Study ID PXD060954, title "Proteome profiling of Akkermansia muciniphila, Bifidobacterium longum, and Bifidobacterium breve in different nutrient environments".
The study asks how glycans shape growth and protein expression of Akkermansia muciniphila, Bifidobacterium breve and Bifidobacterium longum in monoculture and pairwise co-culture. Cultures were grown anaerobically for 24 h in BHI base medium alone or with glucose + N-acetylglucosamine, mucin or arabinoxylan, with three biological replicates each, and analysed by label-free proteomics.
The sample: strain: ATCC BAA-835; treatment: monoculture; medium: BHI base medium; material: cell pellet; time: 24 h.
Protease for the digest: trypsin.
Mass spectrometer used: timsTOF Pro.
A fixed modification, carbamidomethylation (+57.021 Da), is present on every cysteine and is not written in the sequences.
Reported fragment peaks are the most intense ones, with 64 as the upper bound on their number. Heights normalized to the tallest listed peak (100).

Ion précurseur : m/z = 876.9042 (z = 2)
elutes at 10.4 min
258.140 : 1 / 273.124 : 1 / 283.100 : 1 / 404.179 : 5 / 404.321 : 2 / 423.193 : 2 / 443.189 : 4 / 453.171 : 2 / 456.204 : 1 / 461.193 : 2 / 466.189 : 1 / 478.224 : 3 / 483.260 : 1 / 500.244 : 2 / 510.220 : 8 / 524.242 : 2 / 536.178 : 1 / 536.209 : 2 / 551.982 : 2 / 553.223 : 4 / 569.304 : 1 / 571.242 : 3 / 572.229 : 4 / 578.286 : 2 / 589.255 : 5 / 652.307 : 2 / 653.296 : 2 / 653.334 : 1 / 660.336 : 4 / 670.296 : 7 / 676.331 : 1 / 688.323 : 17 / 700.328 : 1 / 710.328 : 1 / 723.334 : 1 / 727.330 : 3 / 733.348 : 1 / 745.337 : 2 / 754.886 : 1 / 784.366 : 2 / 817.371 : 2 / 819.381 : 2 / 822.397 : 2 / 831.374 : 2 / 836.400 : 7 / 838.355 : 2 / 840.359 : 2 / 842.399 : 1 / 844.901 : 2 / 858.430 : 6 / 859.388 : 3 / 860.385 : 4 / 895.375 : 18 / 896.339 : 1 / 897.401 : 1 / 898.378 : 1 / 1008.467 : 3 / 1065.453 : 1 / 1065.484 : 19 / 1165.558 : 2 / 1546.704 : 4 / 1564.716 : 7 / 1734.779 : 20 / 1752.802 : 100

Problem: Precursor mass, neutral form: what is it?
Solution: First m/z − 1.00728, then × 2: 1751.794 Da.

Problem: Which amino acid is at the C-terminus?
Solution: That is lysine (K).

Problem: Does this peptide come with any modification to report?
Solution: Yes, the peptide is modified: oxidation on M15.

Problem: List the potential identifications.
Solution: TSTNGQVGIGDNVSM(+15.99)EK
Certainty: 99%

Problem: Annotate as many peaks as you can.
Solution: 423.193 [y3 +M(+15.99)EK], 510.220 [y4 +S], 723.334 [y6 +NV], 838.355 [y7 +D], 895.375 [y8 +G], 1008.467 [y9 +I], 1065.484 [y10 +G], 1564.716 [y15], 404.179 [b4], 461.193 [b5 +G], 589.255 [b6 +Q], 688.323 [b7 +V], 745.337 [b8 +G], 858.430 [b9 +I], 258.140 [y2-H2O], 524.242 [y10-H2O^2+], 1546.704 [y15-H2O], 817.371 [y16-H2O^2+], 443.189 [b5-H2O], 571.242 [b6-H2O], 572.229 [b6-NH3], 727.330 [b8-H2O], 844.901 [precursor-CH4SO^2+], 1752.802 [precursor]

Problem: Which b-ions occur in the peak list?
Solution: b4, b5, b6, b7, b8 and b9.

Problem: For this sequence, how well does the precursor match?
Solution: Error in ppm: -3.3 (calculated m/z 876.9071).

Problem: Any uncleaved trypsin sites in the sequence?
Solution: None were missed.

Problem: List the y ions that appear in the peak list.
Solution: y3, y4, y6, y7, y8, y9, y10 and y15.